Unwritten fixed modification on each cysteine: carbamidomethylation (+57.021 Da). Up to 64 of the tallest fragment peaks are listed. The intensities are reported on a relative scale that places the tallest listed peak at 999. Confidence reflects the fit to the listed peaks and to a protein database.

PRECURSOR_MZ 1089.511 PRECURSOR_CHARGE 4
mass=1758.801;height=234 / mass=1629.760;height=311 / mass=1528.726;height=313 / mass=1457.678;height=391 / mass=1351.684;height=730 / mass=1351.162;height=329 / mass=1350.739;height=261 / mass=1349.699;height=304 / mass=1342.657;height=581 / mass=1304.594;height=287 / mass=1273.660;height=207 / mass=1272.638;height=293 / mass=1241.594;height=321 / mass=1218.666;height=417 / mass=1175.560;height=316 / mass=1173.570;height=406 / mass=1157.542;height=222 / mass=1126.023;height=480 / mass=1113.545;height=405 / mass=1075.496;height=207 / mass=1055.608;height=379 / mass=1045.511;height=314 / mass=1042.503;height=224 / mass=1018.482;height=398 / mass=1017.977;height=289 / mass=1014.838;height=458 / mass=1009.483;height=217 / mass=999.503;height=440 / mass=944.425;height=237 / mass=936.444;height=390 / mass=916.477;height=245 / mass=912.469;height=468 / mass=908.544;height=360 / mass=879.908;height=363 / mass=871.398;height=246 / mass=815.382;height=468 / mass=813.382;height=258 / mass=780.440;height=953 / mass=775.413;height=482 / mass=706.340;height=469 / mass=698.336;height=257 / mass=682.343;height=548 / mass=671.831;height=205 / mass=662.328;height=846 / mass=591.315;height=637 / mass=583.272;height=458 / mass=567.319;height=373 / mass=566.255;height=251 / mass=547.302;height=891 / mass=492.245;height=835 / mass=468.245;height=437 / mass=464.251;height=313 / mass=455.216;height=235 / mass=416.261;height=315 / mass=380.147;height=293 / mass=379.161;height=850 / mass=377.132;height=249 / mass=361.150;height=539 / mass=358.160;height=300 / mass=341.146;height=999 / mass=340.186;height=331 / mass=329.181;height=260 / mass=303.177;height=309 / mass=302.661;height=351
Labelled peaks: 303.18 [y2], 329.18 [SQI internal], 340.19 [PLE internal], 358.16 [VEE internal], 361.15 [b3-H2O], 377.13 [MMN internal], 379.16 [b3], 380.15 [TDY internal], 416.26 [y3], 455.22 [DPLE internal], 464.25 [a4], 468.25 [PLEQ internal], 492.25 [b4], 547.30 [y4], 591.32 [b5], 662.33 [y5], 671.83 [y11++], 706.34 [b6], 775.41 [y6], 815.38 [y14++], 871.40 [y15-NH3++], 879.91 [y15++], 912.47 [y7], 916.48 [b8], 936.44 [y16++], 999.50 [y8], 1017.98 [y17++], 1018.48 [y17++ iso1], 1045.51 [b9], 1075.50 [y18++], 1113.55 [y9], 1126.02 [y19++], 1173.57 [b10], 1175.56 [y20++], 1241.59 [y10], 1272.64 [b11], 1304.59 [y22++], 1342.66 [y11], 1457.68 [y12], 1528.73 [y13], 1629.76 [y14], 1758.80 [y15]
Call: YSQIVDPLEQVMMNVEEVTDYLETADTQNSHIDMLQR - firm
Elemental formula: C185H292N48O67S3 | Backbone bonds with an ion: 28 of 36 | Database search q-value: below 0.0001 | Species: Echinococcus multilocularis | Neutral mass: 4354.015 Da | Residues whose order the peaks leave open: Y1-Q3, P7-L8, M12-V15, Q36-R37

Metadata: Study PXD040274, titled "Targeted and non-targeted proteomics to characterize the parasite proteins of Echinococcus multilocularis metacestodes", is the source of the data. Origin (species): Echinococcus multilocularis. Proteolysis was carried out with trypsin. The method of fragmentation was HCD.